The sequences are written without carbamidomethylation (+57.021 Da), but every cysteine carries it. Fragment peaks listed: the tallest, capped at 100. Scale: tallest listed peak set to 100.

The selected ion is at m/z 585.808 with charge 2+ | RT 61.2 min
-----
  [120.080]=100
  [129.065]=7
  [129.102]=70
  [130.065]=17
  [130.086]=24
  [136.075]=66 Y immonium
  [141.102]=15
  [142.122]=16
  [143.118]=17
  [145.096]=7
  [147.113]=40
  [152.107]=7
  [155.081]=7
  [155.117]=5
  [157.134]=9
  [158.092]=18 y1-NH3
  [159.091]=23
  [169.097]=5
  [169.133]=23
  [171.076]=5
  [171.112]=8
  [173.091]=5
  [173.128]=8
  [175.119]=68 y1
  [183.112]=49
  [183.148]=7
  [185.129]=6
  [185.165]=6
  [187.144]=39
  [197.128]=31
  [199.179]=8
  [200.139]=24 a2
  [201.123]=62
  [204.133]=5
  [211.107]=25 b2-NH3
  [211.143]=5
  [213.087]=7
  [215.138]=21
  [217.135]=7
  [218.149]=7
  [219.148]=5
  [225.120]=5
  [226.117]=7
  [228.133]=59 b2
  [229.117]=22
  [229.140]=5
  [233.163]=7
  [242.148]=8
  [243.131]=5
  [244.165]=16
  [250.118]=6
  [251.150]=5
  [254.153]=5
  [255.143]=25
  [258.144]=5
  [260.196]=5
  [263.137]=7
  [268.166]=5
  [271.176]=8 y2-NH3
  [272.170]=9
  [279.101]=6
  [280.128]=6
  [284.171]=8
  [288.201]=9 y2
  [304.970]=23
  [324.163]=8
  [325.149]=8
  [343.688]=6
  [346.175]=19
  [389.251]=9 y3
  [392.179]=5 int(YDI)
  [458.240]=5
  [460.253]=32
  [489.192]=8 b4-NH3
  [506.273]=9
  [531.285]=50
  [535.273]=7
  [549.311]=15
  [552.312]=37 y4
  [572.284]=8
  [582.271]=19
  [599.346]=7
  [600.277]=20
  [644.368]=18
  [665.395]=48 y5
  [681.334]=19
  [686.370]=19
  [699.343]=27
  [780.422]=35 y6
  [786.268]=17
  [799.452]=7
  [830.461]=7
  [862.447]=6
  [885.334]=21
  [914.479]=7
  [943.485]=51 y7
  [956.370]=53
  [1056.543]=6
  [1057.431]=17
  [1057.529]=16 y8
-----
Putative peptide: LNYDIYTLR (confidence 0.99)
Formula: C54H83N13O16
Monoisotopic mass: 1169.6081 Da
Intensity explained: 27%
Backbone bonds with an ion: 8 of 8
From protein: Melanoregulin (Mreg, Q6NVG5)
Protein positions: 90-98
Species: Mus musculus
Precursor neutral mass: 1169.601 Da

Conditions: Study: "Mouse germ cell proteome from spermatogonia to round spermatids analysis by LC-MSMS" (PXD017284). The sample comes from Mus musculus. Conditions of this sample: material: male germ cells; fraction: fraction 4. The peptides come from proteins digested with trypsin. These are HCD spectra acquired on Q Exactive HF.